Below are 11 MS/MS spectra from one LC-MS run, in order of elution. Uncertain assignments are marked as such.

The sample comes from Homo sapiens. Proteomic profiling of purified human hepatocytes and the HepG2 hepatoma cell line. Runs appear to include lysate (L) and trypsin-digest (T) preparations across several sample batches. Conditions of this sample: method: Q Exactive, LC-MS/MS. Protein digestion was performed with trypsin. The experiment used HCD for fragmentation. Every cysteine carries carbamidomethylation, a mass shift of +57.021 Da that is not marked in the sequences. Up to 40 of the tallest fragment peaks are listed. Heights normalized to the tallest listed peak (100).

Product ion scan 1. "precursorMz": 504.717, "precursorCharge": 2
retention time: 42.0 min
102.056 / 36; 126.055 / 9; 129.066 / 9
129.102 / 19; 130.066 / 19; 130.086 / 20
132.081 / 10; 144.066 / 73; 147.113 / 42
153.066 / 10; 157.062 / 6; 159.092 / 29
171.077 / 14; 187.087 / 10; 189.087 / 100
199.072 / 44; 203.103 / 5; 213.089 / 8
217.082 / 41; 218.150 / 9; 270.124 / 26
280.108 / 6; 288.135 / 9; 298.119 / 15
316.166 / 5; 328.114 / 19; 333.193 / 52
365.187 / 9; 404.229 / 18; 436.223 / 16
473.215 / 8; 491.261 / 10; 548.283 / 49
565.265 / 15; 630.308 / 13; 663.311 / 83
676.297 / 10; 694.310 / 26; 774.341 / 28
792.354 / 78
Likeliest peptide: DTEDGSAWK
Probability: 0.99
Molecular formula: C42H61N11O18
Backbone bonds with an ion: 7 of 8
Protein match: Na(+)/H(+) exchange regulatory cofactor NHE-RF2 (NHERF2, Q15599)
Residues: 283-291
Protein's organism: Homo sapiens
Matched peaks: 189.09 (a2+), 663.31 (y6+), 792.35 (y7+), 333.19 (y2+), 548.28 (y5+), 199.07 (b2-H2O+), 147.11 (y1+), 217.08 (b2+), 102.06 (E immonium), 159.09 (W immonium), 774.34 (y7-H2O+), 130.09 (y1-NH3+), 328.11 (b3-H2O+), 129.10 (y1-H2O+), 404.23 (y3+), 491.26 (y4+), 316.17 (y2-NH3+)

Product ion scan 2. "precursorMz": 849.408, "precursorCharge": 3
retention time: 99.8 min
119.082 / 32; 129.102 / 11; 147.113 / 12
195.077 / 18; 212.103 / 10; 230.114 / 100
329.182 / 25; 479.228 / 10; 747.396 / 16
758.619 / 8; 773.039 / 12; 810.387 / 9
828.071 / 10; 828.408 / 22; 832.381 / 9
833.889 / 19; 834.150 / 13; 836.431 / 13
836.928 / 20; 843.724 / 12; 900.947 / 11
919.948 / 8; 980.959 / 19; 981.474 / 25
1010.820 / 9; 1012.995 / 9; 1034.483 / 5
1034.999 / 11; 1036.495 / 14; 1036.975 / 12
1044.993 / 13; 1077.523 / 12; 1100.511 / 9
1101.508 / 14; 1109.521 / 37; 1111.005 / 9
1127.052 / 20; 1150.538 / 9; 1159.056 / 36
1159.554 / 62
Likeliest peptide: TQVEQCEPVNDAVRRAVDAM[+15.9949]NK
Probability: 0.90
Molecular formula: C102H172N34O38S2
Backbone bonds with an ion: 7 of 21
Protein match: Glycogen [starch] synthase, liver (GYS2, P54840)
Residues: 76-97
Protein's organism: Homo sapiens
Matched peaks: 230.11 (b2+), 1159.55 (y20++ iso1), 1109.52 (y19++), 1159.06 (y20++), 329.18 (b3+), 828.41 (parent-CH4SO+++ iso1), 1127.05 (y20-CH4SO++), 836.93 (y15++ iso1), 1036.50 (y18-NH3++), 1044.99 (y18++), 836.43 (y15++), 1077.52 (y19-CH4SO++), 147.11 (y1+), 773.04 (y20+++), 843.72 (parent-NH3+++), 129.10 (y1-H2O+), 900.95 (y16++), 828.07 (parent-CH4SO+++), 479.23 (y4+), 212.10 (b2-H2O+), 1150.54 (y20-NH3++), 1100.51 (y19-H2O++), 1013.00 (y18-CH4SO++)

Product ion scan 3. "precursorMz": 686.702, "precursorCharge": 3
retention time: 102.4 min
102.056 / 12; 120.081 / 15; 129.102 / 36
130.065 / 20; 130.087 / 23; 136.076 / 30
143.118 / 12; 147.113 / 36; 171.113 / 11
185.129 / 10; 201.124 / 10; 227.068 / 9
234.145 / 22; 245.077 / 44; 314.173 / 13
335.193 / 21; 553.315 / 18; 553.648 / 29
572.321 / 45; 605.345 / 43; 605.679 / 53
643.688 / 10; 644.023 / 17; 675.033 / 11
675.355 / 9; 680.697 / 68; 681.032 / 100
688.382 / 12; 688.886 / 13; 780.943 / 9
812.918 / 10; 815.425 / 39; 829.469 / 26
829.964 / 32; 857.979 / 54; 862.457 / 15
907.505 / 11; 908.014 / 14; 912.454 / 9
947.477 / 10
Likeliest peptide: EDVGPGKAVPREELFVTSK
Probability: 0.99
Molecular formula: C91H148N24O30
Backbone bonds with an ion: 10 of 18
Protein match: Aldo-keto reductase family 1 member A1 (AKR1A1, P14550)
Residues: 62-80
Protein's organism: Homo sapiens
Matched peaks: 681.03 (parent-NH3+++), 680.70 (parent-H2O+++), 857.98 (y16++), 605.68 (y17+++ iso1), 572.32 (y16+++), 245.08 (b2+), 605.35 (y17+++), 147.11 (y1+), 129.10 (y1-H2O+), 829.96 (y15++ iso1), 829.47 (y15++), 130.09 (y1-NH3+), 234.15 (y2+), 335.19 (y3+), 644.02 (y18+++ iso1), 120.08 (F immonium), 862.46 (b16++), 908.01 (y17++ iso1), 688.89 (y12++ iso1), 102.06 (a1+), 143.12 (internal AV-CO), 688.38 (y12++), 907.51 (y17++), 171.11 (internal AV), 643.69 (y18+++), 812.92 (b15++), 201.12 (internal VT), 227.07 (b2-H2O+), 780.94 (y14++)

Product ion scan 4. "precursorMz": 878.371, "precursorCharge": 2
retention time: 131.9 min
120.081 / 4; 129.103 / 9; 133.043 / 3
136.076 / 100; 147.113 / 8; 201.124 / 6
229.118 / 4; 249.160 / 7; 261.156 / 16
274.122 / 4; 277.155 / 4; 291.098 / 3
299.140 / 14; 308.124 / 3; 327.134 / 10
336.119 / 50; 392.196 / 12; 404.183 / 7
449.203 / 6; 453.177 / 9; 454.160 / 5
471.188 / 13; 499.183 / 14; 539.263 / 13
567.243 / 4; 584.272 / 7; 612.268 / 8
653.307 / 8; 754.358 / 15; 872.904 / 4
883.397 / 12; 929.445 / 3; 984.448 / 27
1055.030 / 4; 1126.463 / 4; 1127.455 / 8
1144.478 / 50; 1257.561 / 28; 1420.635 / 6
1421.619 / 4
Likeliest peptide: GDYYLCTETNFMNK
Probability: 0.99
Molecular formula: C76H110N18O26S2
Backbone bonds with an ion: 11 of 13
Protein match: Carotenoid-cleaving dioxygenase, mitochondrial (BCO2, Q9BYV7)
Residues: 187-200
Protein's organism: Homo sapiens
Matched peaks: 136.08 (Y immonium), 1144.48 (y9+), 336.12 (b3+), 1257.56 (y10+), 984.45 (y8+), 261.16 (y2+), 754.36 (y6+), 499.18 (b4+), 299.14 (internal YY-CO), 539.26 (y4+), 471.19 (a4+), 883.40 (y7+), 392.20 (y3+), 327.13 (internal YY), 129.10 (y1-H2O+), 147.11 (y1+), 612.27 (b5+), 653.31 (y5+), 1127.46 (y9-NH3+), 584.27 (a5+), 249.16 (internal YL-CO), 1420.64 (y11+), 277.16 (internal YL), 1126.46 (y9-H2O+), 120.08 (F immonium), 274.12 (internal LC), 133.04 (C(cam) immonium), 308.12 (a3+)

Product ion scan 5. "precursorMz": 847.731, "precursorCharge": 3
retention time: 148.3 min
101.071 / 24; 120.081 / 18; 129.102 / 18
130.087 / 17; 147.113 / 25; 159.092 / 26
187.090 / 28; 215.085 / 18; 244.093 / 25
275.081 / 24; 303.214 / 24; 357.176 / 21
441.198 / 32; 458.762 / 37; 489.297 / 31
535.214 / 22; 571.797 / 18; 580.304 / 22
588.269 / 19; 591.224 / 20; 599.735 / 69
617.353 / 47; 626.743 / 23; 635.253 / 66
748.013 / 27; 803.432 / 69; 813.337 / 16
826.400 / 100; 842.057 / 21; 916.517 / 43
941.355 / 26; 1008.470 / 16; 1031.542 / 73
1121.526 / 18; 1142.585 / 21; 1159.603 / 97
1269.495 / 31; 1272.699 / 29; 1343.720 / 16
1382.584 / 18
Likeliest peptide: NCFRM[+15.9949]TDQEAIQDLWQWRK
Probability: 0.99
Molecular formula: C110H165N33O33S2
Backbone bonds with an ion: 13 of 18
Protein match: Nucleophosmin (NPM1, P06748)
Residues: 274-292
Protein's organism: Homo sapiens
Matched peaks: 826.40 (parent-CH4SO+++), 1159.60 (y8+), 1031.54 (y7+), 599.74 (b9++), 803.43 (y5+), 635.25 (b10++), 617.35 (y4+), 916.52 (y6+), 458.76 (y6++), 1269.50 (b10+), 489.30 (y3+), 941.36 (b7+), 159.09 (W immonium), 147.11 (y1+), 244.09 (internal DQ), 101.07 (Q immonium), 275.08 (b2+), 303.21 (y2+), 626.74 (b10-NH3++), 535.21 (b8++), 580.30 (y8++), 842.06 (parent-NH3+++), 1142.59 (y8-NH3+), 357.18 (internal IQD), 591.22 (b9-NH3++), 129.10 (y1-H2O+), 1382.58 (b11+), 571.80 (y8-NH3++), 120.08 (F immonium), 130.09 (y1-NH3+), 813.34 (b13++), 1343.72 (y10+)

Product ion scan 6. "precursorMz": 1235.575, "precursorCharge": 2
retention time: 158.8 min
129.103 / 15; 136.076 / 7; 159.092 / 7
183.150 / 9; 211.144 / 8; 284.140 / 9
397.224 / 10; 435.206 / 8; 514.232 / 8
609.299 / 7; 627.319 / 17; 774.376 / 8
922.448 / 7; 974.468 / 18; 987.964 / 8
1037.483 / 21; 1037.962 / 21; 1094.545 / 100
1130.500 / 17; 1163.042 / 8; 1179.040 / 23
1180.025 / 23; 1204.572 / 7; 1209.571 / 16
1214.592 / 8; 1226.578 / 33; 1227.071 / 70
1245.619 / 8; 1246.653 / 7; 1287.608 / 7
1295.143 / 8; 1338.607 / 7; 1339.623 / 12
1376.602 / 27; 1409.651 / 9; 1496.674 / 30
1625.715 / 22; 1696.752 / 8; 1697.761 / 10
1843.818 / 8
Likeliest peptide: LPWTEFAESAEDGPTTRFCQK
Probability: 0.99
Molecular formula: C109H160N28O36S
Backbone bonds with an ion: 12 of 20
Protein match: Beta-ureidopropionase (UPB1, Q9UBR1)
Residues: 133-153
Protein's organism: Homo sapiens
Matched peaks: 1094.55 (y9+), 1227.07 (parent-NH3++), 1226.58 (parent-H2O++), 1496.67 (y13+), 1376.60 (b12+), 1179.04 (y20++), 1625.72 (y14+), 1037.48 (y18++), 974.47 (b8+), 627.32 (b5+), 1130.50 (y19++), 1209.57 (y10+), 129.10 (y1-H2O+), 1697.76 (y15+ iso1), 397.22 (b3+), 284.14 (internal PW), 183.15 (a2+), 1409.65 (y12+), 774.38 (b6+), 1696.75 (y15+), 211.14 (b2+), 1843.82 (y16+), 435.21 (y3+), 514.23 (internal PWTE), 1338.61 (y11+), 922.45 (y7-H2O+), 609.30 (b5-H2O+), 159.09 (W immonium)

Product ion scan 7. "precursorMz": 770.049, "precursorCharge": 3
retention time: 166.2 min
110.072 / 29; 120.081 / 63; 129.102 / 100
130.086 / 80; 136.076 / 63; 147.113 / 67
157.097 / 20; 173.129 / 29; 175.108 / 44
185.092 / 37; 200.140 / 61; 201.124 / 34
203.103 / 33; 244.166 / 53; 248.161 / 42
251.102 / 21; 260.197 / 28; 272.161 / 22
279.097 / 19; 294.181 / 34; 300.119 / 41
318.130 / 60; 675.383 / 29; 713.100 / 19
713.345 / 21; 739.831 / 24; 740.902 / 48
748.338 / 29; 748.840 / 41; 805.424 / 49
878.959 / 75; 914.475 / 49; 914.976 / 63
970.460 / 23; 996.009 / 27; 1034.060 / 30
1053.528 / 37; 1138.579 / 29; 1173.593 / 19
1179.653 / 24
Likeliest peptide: TTDYAFEMAVSNIRYGAAVTK
Probability: 0.99
Molecular formula: C102H158N26O33S
Backbone bonds with an ion: 10 of 20
Protein match: Hydroxyacid-oxoacid transhydrogenase, mitochondrial (ADHFE1, Q8IWW8)
Residues: 42-62
Protein's organism: Homo sapiens
Matched peaks: 129.10 (y1-H2O+), 130.09 (y1-NH3+), 878.96 (y16++), 147.11 (y1+), 914.98 (y17++ iso1), 136.08 (Y immonium), 120.08 (F immonium), 318.13 (b3+), 914.48 (y17++), 805.42 (y15++), 740.90 (y14++), 175.11 (a2+), 248.16 (y2+), 300.12 (b3-H2O+), 1053.53 (y19++), 185.09 (b2-H2O+), 201.12 (y4-NH3++), 203.10 (b2+), 675.38 (y13++), 996.01 (y18++), 1179.65 (y11+), 272.16 (internal AVT), 251.10 (internal DY-CO), 279.10 (internal DY)

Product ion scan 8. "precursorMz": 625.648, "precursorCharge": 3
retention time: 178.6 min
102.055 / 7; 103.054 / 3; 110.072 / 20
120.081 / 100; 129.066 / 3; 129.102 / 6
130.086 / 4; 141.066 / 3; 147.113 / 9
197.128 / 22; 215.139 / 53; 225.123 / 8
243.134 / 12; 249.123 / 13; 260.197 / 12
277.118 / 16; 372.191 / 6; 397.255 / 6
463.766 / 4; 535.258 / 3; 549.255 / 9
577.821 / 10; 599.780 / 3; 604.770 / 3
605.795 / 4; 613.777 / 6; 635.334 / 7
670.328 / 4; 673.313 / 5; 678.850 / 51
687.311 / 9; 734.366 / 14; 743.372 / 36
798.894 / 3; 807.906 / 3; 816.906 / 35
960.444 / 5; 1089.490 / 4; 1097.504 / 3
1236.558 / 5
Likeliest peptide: ELFESDLDRIMEHIK
Probability: 0.99
Molecular formula: C82H131N21O27S
Backbone bonds with an ion: 9 of 14
Protein match: Dimethylglycine dehydrogenase, mitochondrial (DMGDH, Q9UI17)
Residues: 336-350
Protein's organism: Homo sapiens
Matched peaks: 120.08 (F immonium), 215.14 (a2+), 678.85 (y11++), 743.37 (y12++), 816.91 (y13++), 110.07 (H immonium), 277.12 (internal FE), 734.37 (y12-H2O++), 249.12 (internal FE-CO), 243.13 (b2+), 260.20 (y2+), 577.82 (y9++), 147.11 (y1+), 225.12 (b2-H2O+), 102.06 (a1+), 635.33 (y10++), 397.26 (y3+), 129.10 (y1-H2O+), 372.19 (b3-H2O+), 463.77 (y7++), 130.09 (y1-NH3+), 807.91 (y13-H2O++)

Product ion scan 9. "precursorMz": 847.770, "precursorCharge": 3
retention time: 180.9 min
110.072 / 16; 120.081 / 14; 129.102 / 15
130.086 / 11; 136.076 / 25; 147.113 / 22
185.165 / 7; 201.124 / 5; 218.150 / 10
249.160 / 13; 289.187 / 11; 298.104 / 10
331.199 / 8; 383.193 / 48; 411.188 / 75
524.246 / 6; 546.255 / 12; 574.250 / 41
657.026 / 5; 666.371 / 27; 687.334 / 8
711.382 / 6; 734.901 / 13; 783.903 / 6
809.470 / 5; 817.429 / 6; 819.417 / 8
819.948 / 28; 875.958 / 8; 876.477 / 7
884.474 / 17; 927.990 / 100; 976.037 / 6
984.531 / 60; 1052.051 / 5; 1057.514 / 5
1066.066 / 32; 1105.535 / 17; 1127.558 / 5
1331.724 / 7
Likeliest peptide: [-17.0265]-QADLYISEGLHPRIITEGFEAAK
Probability: 0.99
Molecular formula: C115H177N29O36
Backbone bonds with an ion: 11 of 22
Protein match: T-complex protein 1 subunit zeta (CCT6A, P40227)
Residues: 105-127
Protein's organism: Homo sapiens
Matched peaks: 927.99 (y17++), 411.19 (b4+), 984.53 (y18++), 383.19 (a4+), 574.25 (b5+), 1066.07 (y19++), 819.95 (y15++), 666.37 (y12++), 136.08 (Y immonium), 147.11 (y1+), 884.47 (y16++), 110.07 (H immonium), 129.10 (y1-H2O+), 120.08 (F immonium), 734.90 (y13++), 546.26 (a5+), 289.19 (y3+), 130.09 (y1-NH3+), 298.10 (b3+), 218.15 (y2+), 875.96 (y16-NH3++), 687.33 (b6+), 1331.72 (y12+), 201.12 (y2-NH3+)

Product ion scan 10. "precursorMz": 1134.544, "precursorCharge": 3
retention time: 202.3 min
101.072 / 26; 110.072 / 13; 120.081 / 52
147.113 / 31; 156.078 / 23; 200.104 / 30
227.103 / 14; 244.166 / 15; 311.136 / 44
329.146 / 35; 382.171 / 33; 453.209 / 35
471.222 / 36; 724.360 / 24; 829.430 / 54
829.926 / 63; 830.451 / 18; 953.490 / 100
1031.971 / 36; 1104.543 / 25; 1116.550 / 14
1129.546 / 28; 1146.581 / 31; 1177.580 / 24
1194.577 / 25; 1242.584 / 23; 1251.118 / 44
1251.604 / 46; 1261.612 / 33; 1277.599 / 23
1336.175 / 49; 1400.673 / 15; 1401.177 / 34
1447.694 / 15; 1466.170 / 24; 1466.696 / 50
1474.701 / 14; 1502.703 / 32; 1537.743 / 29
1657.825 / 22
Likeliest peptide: EAQAAMEGLNGQDLMGQPISVDWCFVRGPPK
Probability: 0.90
Molecular formula: C147H229N41O46S3
Backbone bonds with an ion: 12 of 30
Protein match: RNA-binding protein 8A (RBM8A, Q9Y5S9)
Residues: 126-156
Protein's organism: Homo sapiens
Matched peaks: 829.93 (y14++ iso1), 829.43 (y14++), 120.08 (F immonium), 1336.18 (y24++), 1251.12 (y22++), 311.14 (b3-H2O+), 471.22 (b5+), 453.21 (b5-H2O+), 329.15 (b3+), 1401.18 (y25++ iso1), 382.17 (b4-H2O+), 1261.61 (y10+), 1502.70 (b27++), 147.11 (y1+), 1146.58 (y9+), 200.10 (internal AQ), 1129.55 (y9-NH3+), 101.07 (Q immonium), 724.36 (y12++), 1242.58 (y22-NH3++), 1657.83 (y14+), 244.17 (y2+), 1447.69 (y12+), 1400.67 (y25++)

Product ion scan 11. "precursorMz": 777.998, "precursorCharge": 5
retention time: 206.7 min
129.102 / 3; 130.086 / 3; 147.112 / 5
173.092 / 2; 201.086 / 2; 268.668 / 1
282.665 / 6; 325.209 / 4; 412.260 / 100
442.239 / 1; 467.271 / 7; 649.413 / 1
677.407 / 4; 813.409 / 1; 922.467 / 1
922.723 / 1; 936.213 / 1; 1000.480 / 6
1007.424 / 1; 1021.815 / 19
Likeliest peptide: AELDRFCDAM[+15.9949]ISIRQEIADIEEGRIDPRVNPLK
Probability: 0.60
Matched peaks: 412.26 (y7++), 1021.82 (b26+++), 467.27 (internal PRVN), 147.11 (y1+), 677.41 (internal PRVNPL), 129.10 (y1-H2O+), 130.09 (y1-NH3+), 173.09 (a2+), 201.09 (b2+), 1007.42 (b8+), 442.24 (internal GRID)